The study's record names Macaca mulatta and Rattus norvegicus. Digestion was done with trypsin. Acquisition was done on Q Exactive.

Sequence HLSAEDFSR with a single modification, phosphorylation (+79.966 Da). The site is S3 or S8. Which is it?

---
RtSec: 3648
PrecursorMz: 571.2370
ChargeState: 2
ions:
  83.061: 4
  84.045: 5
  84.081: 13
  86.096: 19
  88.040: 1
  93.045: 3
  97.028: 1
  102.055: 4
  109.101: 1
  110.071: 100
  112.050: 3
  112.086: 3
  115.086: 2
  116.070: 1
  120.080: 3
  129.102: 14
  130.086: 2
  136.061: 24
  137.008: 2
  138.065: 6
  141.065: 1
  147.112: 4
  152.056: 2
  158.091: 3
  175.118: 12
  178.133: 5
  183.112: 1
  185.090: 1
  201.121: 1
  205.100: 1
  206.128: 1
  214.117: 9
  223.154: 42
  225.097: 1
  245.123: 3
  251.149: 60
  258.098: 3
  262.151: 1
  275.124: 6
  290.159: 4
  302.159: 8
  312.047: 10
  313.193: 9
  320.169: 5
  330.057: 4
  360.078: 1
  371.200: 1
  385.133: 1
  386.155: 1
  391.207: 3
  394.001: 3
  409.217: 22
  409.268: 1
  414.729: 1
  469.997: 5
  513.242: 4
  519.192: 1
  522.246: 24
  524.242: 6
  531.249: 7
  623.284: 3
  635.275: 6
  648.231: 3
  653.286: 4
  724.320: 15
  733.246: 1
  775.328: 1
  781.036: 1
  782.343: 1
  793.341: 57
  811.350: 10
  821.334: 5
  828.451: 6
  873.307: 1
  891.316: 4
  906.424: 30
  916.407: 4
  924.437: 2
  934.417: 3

When tested against y2 at 262.151, y4 at 524.242 and y6 at 724.320, the placement at S3 holds and the placement at S8 does not. The site is S3: HLS(ph)AEDFSR.

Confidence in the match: 0.99
Ions assigned: 110.071 (imm H); 251.149 (b2); 793.341 (y7-H3PO4); 223.154 (a2); 906.424 (y8-H3PO4); 522.246 (precursor-H3PO4++); 409.217 (y3); 86.096 (imm L/I); 724.320 (y6); 175.118 (y1); 524.242 (y4); 635.275 (b6-H3PO4); 84.045 (imm E-H2O); 320.169 (b3-H3PO4); 653.286 (y5); 102.055 (imm E); 891.316 (y7); 391.207 (b4-H3PO4); 245.123 (y2-NH3); 112.086 (imm R-NH3); 158.091 (y1-NH3); 120.080 (imm F); 733.246 (b6); 782.343 (b7-H3PO4); 88.040 (imm D); 262.151 (y2); 873.307 (y7-H2O)